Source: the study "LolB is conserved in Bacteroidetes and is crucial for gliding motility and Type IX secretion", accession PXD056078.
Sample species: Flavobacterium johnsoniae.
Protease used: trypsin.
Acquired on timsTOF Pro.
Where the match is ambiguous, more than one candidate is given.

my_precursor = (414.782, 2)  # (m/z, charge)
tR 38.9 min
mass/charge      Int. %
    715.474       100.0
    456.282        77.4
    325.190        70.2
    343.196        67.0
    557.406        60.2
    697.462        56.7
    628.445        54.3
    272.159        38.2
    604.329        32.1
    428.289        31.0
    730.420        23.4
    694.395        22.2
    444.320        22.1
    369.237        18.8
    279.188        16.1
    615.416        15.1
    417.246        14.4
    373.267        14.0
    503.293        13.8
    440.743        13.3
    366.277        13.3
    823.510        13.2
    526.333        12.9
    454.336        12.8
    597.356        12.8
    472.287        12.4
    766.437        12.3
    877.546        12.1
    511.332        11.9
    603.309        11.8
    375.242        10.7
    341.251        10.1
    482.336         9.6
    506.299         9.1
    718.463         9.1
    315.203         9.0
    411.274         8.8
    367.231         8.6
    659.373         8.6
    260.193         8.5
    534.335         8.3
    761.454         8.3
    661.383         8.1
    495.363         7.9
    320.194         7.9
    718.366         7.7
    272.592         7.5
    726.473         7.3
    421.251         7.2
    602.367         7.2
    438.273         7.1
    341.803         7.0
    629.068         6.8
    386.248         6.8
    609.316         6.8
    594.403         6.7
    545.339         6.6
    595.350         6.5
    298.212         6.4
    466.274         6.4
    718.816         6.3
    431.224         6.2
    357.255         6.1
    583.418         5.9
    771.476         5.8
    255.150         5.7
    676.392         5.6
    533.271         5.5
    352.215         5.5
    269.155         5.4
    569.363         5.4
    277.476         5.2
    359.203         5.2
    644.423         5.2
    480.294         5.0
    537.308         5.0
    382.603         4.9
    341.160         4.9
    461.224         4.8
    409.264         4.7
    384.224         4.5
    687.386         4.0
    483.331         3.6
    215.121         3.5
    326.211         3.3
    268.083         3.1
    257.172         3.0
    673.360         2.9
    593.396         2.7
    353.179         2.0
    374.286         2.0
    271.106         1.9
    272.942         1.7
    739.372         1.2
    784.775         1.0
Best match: ISALALIK (0.99)
Modifications: none
Formula: C39H73N9O10
Intensity explained: 43%
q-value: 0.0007
Protein's organism: Flavobacterium johnsoniae
Peaks accounted for:
260.193  y(2)
272.159  b(3)
298.212  int(LAL)
343.196  int(SALA)
367.231  b(4)-H2O
428.289  a(5)
438.273  b(5)-H2O
444.320  y(4)
456.282  b(5)
557.406  y(5)
569.363  b(6)
628.445  y(6)
697.462  y(7)-H2O
715.474  y(7)